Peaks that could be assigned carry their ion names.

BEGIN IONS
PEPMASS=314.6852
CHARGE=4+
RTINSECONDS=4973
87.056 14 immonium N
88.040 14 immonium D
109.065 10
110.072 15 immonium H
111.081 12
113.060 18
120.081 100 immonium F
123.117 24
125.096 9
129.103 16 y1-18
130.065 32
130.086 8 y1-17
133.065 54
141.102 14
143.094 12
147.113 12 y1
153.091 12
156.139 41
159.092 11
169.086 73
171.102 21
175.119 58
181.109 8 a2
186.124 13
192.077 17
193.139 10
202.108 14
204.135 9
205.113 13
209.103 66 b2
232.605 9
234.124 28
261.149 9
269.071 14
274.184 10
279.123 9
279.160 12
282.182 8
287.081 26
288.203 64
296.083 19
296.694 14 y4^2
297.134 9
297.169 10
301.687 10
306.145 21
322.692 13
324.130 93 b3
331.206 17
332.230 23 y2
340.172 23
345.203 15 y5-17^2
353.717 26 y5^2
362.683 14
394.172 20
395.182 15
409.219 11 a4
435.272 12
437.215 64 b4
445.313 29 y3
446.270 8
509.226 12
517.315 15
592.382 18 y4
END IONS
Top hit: AHDLLNFIK(cam)K
Confidence: 0.75
Also possible: something unlisted (prob. 0.25)

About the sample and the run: This one is from Saccharomyces cerevisiae. Conditions of this sample: treatment: anti-FLAG pull-down (bait Xrn1-FLAG); extract: SDS-PAGE in-gel tryptic digest. The protein sample was treated with trypsin for digestion. Acquired on Q Exactive with HCD.